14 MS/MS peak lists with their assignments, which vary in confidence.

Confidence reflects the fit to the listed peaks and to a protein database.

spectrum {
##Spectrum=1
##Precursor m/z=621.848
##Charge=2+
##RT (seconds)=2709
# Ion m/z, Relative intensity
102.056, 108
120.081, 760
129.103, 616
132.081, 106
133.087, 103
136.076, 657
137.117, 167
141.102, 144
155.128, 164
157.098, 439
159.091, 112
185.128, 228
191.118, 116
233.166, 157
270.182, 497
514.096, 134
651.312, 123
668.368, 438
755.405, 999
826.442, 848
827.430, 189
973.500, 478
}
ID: GVLFASGQNLAR(+10.01)
Match probability: 99%
Cleavages seen: 6 of 11
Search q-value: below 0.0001
Protein: Cytosol aminopeptidase (LAP3, P28838)
Location: 189-200
Identified fragments: 120.081 is F immonium | 129.103 is a2 | 157.098 is b2 | 185.128 is y1 | 270.182 is b3 | 668.368 is y6 | 755.405 is y7 | 826.442 is y8

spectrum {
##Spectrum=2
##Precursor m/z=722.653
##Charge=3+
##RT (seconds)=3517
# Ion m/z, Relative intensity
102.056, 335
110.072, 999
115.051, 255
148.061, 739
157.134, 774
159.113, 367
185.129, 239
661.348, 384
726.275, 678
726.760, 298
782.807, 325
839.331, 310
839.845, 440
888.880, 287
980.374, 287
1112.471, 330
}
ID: SVHC(+57.02)QAGDTVGEGDLLVELE and a calcium ion in place of two protons (+37.947 Da), position not fixed by the fragments
Match probability: 40%
Identified fragments: 102.056 is E immonium | 110.072 is H immonium | 148.061 is y1 | 159.113 is a2 | 726.275 is b14^2 | 782.807 is b15^2 | 839.331 is b16^2 | 888.880 is b17^2 | 1112.471 is b11

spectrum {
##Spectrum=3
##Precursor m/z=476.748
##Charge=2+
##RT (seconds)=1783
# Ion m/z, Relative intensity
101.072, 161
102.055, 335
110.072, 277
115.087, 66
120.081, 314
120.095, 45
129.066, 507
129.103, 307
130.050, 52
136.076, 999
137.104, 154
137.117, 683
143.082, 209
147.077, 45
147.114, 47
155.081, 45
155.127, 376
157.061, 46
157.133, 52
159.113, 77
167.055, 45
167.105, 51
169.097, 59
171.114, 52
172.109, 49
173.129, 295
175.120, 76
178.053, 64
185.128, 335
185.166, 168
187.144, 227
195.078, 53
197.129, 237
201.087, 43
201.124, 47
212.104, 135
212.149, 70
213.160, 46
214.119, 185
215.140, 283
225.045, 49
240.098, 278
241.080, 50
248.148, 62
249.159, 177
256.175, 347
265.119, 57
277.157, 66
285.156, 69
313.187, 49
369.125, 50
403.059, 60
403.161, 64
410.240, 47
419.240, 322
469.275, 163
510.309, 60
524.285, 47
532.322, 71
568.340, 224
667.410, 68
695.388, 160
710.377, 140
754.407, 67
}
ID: EQYLYTK(+8.01)
Match probability: 99%
Cleavages seen: 5 of 6
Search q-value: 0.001
Protein: Mitochondrial inner membrane m-AAA protease component AFG3L2 (AFG3L2, Q9Y4W6)
Location: 612-618
Identified fragments: 101.072 is Q immonium | 102.055 is a1 | 136.076 is Y immonium | 137.117 is y1-H2O | 155.127 is y1 | 240.098 is b2-H2O | 241.080 is b2-NH3 | 256.175 is y2 | 403.161 is b3-H2O | 419.240 is y3 | 532.322 is y4 | 695.388 is y5

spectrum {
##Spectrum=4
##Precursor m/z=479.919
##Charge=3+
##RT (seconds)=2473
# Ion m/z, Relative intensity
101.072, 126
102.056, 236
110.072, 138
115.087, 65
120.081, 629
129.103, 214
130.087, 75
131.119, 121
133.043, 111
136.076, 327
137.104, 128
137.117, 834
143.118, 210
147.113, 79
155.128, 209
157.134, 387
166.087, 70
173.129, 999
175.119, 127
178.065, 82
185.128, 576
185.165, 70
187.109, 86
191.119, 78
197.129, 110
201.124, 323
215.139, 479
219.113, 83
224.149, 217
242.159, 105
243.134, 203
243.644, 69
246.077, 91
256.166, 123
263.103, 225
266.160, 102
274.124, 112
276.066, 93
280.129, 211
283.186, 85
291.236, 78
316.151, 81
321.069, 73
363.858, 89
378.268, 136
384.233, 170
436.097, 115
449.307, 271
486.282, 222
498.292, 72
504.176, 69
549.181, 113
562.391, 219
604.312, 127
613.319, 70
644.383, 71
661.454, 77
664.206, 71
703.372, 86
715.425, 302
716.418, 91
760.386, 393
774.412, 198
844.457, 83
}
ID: IC(+57.02)C(+57.02)DLDVLASK(+8.01)K(+8.01)
Match probability: 90%
Cleavages seen: 8 of 11
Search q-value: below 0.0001
Protein: Propionyl-CoA carboxylase beta chain, mitochondrial (PCCB, P05166)
Location: 515-526
Identified fragments: 133.043 is C(cam) immonium | 137.117 is y1-H2O | 155.128 is y1 | 274.124 is b2 | 291.236 is y2 | 378.268 is y3 | 449.307 is y4 | 549.181 is b4 | 562.391 is y5 | 661.454 is y6

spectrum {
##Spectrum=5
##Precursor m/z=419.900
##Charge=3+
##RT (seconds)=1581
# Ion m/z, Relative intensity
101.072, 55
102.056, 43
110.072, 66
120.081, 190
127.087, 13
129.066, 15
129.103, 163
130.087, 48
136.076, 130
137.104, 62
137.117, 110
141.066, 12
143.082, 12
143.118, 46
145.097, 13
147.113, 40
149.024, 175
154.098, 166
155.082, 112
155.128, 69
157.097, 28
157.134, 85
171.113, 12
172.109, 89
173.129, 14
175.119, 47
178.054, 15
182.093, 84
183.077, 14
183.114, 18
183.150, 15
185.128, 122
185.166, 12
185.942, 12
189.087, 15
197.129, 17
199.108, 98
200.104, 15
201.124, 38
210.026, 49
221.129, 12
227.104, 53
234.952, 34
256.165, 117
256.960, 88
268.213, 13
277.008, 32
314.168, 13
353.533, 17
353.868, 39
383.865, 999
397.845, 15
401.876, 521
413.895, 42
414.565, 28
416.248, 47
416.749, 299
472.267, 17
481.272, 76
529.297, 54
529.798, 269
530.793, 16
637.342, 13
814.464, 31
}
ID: QAPEPLR(+10.01)AEAR(+10.01)
Match probability: 99%
Cleavages seen: 5 of 10
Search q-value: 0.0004
Protein: Nestin (NES, P48681)
Location: 423-433
Identified fragments: 101.072 is a1 | 102.056 is E immonium | 172.109 is a2 | 182.093 is b2-H2O | 183.077 is b2-NH3 | 185.128 is y1 | 200.104 is b2 | 256.165 is y2 | 353.533 is y9^3 | 413.895 is precursor-H2O^3 | 416.749 is y7^2 | 472.267 is y8-H2O^2 | 481.272 is y8^2 | 529.798 is y9^2

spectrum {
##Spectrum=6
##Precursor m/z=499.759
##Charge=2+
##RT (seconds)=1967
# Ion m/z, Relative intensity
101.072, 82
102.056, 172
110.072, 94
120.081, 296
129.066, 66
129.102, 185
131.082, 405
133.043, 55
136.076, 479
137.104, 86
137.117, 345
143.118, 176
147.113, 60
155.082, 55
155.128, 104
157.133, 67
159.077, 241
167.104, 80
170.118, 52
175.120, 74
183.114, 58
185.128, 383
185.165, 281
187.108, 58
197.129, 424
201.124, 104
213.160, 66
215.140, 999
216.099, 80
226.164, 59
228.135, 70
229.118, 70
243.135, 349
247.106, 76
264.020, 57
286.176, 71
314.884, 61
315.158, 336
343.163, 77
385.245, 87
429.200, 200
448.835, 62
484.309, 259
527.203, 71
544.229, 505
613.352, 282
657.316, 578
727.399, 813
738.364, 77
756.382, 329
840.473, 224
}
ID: ELVLDNC(+57.02)K(+8.01)
Match probability: 99%
Cleavages seen: 6 of 7
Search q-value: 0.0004
Protein: Acidic leucine-rich nuclear phosphoprotein 32 family member B (ANP32B, Q92688)
Location: 21-28
Identified fragments: 102.056 is a1 | 133.043 is C(cam) immonium | 137.117 is y1-H2O | 155.128 is y1 | 215.140 is a2 | 243.135 is b2 | 315.158 is y2 | 343.163 is LDN internal | 429.200 is y3 | 527.203 is y4-NH3 | 544.229 is y4 | 657.316 is y5 | 738.364 is y6-H2O | 756.382 is y6

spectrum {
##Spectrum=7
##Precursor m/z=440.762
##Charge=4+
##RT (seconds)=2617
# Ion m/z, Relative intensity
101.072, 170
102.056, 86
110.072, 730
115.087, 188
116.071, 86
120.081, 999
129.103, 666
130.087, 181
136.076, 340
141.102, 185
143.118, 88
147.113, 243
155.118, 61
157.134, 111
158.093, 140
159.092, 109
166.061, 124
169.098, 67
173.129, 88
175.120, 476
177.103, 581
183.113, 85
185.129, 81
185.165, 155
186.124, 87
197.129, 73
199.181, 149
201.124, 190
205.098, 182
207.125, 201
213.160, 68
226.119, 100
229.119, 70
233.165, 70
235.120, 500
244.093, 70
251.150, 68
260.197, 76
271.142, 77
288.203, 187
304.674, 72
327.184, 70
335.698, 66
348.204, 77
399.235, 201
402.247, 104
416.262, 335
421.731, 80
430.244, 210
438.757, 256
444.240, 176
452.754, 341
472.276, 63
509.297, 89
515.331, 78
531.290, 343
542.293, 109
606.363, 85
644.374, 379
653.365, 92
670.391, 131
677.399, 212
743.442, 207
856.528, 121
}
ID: KAGK(+57.02)LDPHLVLDQLR
Match probability: 25%
Other contenders: (+57.02)-KAGKLDPHLVLDQLR [20%]; KAGKLD(+57.02)PHLVLDQLR [15%]; K(+57.02)AGKLDPHLVLDQLR [5%]
Localization is not certain.
Identified fragments, taking the likeliest candidate: 101.072 is Q immonium | 110.072 is H immonium | 158.093 is y1-NH3 | 175.120 is y1 | 183.113 is b2-NH3 | 288.203 is y2 | 327.184 is b6-NH3^2 | 335.698 is b6^2 | 348.204 is PHL internal | 399.235 is y3-NH3 | 416.262 is y3 | 444.240 is b8-NH3^2 | 452.754 is b8^2 | 509.297 is b9^2 | 531.290 is y4 | 606.363 is b11-H2O^2 | 644.374 is y5 | 653.365 is b6-NH3 | 670.391 is b6 | 743.442 is y6 | 856.528 is y7

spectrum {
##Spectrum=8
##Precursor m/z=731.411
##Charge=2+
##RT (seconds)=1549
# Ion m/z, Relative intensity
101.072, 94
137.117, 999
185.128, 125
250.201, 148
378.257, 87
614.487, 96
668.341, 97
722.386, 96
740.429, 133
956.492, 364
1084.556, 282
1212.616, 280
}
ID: LK(+8.01)QQSELQSQVR(+10.01)
Match probability: 90%
Cleavages seen: 5 of 11
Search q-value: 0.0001
Protein: LIM and SH3 domain protein 1 (LASP1, Q14847)
Location: 74-85
Identified fragments: 101.072 is Q immonium | 185.128 is y1 | 250.201 is b2 | 378.257 is b3 | 722.386 is b6 | 740.429 is y6 | 956.492 is y8 | 1084.556 is y9 | 1212.616 is y10

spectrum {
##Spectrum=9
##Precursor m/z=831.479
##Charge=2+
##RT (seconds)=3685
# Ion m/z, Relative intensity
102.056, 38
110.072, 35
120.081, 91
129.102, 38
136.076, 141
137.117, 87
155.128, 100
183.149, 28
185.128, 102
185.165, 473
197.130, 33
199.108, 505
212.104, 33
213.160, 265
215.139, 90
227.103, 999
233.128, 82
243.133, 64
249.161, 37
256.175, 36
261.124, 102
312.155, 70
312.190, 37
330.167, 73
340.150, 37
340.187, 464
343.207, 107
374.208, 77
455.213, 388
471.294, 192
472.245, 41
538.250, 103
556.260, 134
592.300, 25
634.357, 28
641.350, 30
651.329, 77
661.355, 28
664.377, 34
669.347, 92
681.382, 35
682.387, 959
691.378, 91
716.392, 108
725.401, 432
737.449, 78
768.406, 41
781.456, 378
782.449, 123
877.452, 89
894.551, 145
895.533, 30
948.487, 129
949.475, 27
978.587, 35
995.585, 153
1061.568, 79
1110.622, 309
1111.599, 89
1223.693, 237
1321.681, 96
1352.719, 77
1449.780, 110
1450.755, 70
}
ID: LVPELDTIVPLESTK(+8.01)
Match probability: 99%
Cleavages seen: 12 of 14
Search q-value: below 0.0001
Protein: Propionyl-CoA carboxylase beta chain, mitochondrial (PCCB, P05166)
Location: 298-312
Identified fragments: 102.056 is E immonium | 137.117 is y1-H2O | 155.128 is y1 | 185.165 is a2 | 197.130 is VP internal | 199.108 is PE-CO internal | 213.160 is b2 | 215.139 is TI internal | 227.103 is PE internal | 243.133 is EL internal | 256.175 is y2 | 312.155 is LDT-H2O internal | 330.167 is LDT internal | 340.187 is PEL internal | 343.207 is y3 | 455.213 is PELD internal | 472.245 is y4 | 556.260 is PELDT internal | 664.377 is y6-H2O | 669.347 is PELDTI internal | 682.387 is y6 | 716.392 is y13-H2O^2 | 725.401 is y13^2 | 768.406 is b7 | 781.456 is y7 | 894.551 is y8 | 995.585 is y9 | 1110.622 is y10 | 1223.693 is y11 | 1352.719 is y12 | 1449.780 is y13

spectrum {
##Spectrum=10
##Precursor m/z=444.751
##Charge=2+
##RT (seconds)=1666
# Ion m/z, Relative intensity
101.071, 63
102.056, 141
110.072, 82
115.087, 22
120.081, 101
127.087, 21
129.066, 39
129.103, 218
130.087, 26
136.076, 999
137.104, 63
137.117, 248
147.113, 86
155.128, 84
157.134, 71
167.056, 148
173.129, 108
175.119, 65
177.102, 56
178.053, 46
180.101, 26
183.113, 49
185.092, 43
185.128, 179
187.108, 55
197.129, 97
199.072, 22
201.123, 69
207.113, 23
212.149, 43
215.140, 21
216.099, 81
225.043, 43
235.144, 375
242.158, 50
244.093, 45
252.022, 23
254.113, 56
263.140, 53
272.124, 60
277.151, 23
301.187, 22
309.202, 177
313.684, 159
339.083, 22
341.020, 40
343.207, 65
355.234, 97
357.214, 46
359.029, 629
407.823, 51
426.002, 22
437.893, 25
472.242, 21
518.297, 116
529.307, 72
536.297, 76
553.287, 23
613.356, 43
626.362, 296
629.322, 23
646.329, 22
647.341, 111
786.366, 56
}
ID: VYPSSLSK(+8.01)
Match probability: 95%
Cleavages seen: 4 of 7
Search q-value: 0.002
Protein: Cullin-associated NEDD8-dissociated protein 1 (CAND1, Q86VP6)
Location: 722-729
Identified fragments: 136.076 is Y immonium | 137.117 is y1-H2O | 155.128 is y1 | 235.144 is a2 | 242.158 is y2 | 254.113 is PSS-H2O internal | 263.140 is b2 | 272.124 is PSS internal | 313.684 is y6^2 | 472.242 is PSSLS internal | 529.307 is y5 | 626.362 is y6 | 647.341 is b6

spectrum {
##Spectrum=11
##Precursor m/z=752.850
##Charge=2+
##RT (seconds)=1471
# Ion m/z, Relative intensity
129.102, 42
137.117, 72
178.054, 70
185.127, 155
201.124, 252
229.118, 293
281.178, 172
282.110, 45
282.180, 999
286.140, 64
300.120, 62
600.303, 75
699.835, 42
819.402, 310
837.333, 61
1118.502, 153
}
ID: VEGTPSDPNPNDPR(+10.01)
Match probability: 90%
Cleavages seen: 6 of 13
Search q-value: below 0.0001
Protein: Mannose-1-phosphate guanylyltransferase regulatory subunit alpha (GMPPA, Q96IJ6)
Location: 353-366
Identified fragments: 185.127 is y1 | 201.124 is a2 | 229.118 is b2 | 282.110 is PSD-H2O internal | 282.180 is y2 | 286.140 is b3 | 300.120 is PSD internal | 819.402 is y7 | 1118.502 is y10

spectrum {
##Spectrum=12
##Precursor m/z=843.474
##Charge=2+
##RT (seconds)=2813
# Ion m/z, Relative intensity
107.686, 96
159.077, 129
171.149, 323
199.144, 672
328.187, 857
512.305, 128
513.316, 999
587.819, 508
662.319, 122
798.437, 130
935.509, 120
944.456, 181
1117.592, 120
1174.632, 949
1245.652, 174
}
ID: VVEIAPAAHLD(+57.02)PQLR
Match probability: 55%
Other contenders: VVEIAPAAH(+57.02)LDPQLR [20%]
Localization is not certain.
Identified fragments, taking the likeliest candidate: 171.149 is a2 | 199.144 is b2 | 328.187 is b3 | 512.305 is b5 | 513.316 is y4 | 587.819 is y10^2 | 798.437 is y6 | 935.509 is y7 | 1174.632 is y10 | 1245.652 is y11

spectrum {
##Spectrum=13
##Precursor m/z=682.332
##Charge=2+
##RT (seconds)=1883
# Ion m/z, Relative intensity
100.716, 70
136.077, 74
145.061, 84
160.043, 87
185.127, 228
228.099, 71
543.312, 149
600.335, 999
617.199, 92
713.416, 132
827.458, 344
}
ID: SGSGTM(+15.99)NLGGSLTR(+10.01)
Match probability: 90%
Cleavages seen: 6 of 13
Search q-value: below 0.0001
Protein: F-actin-capping protein subunit beta (CAPZB, P47756)
Location: 182-195
Identified fragments: 145.061 is b2 | 185.127 is y1 | 543.312 is y5 | 600.335 is y6 | 713.416 is y7 | 827.458 is y8

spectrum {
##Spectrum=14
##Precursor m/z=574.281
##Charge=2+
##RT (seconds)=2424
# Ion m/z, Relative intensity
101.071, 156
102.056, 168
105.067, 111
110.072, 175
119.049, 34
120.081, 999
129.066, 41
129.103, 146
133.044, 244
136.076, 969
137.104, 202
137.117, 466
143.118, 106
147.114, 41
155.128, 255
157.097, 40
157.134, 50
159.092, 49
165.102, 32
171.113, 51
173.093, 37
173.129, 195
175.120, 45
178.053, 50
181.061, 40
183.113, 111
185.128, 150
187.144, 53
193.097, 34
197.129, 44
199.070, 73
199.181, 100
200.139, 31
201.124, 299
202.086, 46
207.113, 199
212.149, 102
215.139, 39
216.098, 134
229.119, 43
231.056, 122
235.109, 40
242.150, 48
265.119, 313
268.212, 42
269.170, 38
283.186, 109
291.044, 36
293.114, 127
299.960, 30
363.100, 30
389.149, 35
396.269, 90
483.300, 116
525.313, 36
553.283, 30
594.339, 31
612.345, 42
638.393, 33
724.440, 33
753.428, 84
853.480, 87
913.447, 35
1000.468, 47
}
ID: FSC(+57.02)DIEQLK(+8.01)
Match probability: 95%
Cleavages seen: 8 of 8
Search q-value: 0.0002
Protein: SPATS2-like protein (SPATS2L, Q9NUQ6)
Location: 337-345
Identified fragments: 101.071 is Q immonium | 102.056 is E immonium | 120.081 is F immonium | 133.044 is C(cam) immonium | 137.117 is y1-H2O | 155.128 is y1 | 207.113 is a2 | 235.109 is b2 | 268.212 is y2 | 363.100 is SC(+57.02)D internal | 389.149 is C(+57.02)DI internal | 396.269 is y3 | 525.313 is y4 | 638.393 is y5 | 753.428 is y6 | 913.447 is y7 | 1000.468 is y8

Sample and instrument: Sample conditions: organism: Homo sapiens; hepatitis C virus; strain: Huh7.5; material: cell lysate streptavidin pull-down; extract: biotinylated proteins, streptavidin enrichment, in-gel trypsin digest. Protein digestion was performed with trypsin. Measured on Q Exactive (HCD).